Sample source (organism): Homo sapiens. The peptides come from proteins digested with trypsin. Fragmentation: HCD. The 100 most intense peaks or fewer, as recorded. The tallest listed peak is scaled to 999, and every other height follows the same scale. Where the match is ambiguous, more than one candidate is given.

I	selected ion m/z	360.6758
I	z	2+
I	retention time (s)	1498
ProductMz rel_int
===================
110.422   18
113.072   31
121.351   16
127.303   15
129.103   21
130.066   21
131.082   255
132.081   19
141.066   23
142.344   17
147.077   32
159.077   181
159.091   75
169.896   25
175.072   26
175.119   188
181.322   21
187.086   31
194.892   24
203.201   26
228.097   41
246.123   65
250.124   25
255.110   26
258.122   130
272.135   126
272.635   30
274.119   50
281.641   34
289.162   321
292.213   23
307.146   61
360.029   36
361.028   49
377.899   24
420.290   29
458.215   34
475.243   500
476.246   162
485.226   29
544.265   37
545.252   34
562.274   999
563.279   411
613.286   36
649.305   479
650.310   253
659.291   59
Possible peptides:
* ASSWNR	0.99
Elemental formula: C30H45N11O10; Error: +2.7 ppm; Explained intensity: 84%; Protein match: Neuronal-specific septin-3 (SEPTIN3, Q9UH03); Residues: 90-95; Measured neutral mass: 719.337 Da; Order not shown by the fragments: none
Marked peaks: y4 562.274, y3 475.243, y5 649.305, y4 M+1 563.279, y2 289.162, a2 131.082, y5 M+1 650.310, y1 175.119, b2 159.077, y3 M+1 476.246, y2-NH3 272.135, immonium W 159.091, internal-SW-CO 246.123, internal-SW 274.119, b3-H2O 228.097, y4-H2O 544.265, y3-NH3 458.215, y4(2+) 281.641, y4-NH3 545.252, internal-SS-CO 147.077, internal-SS 175.072, b2-H2O 141.066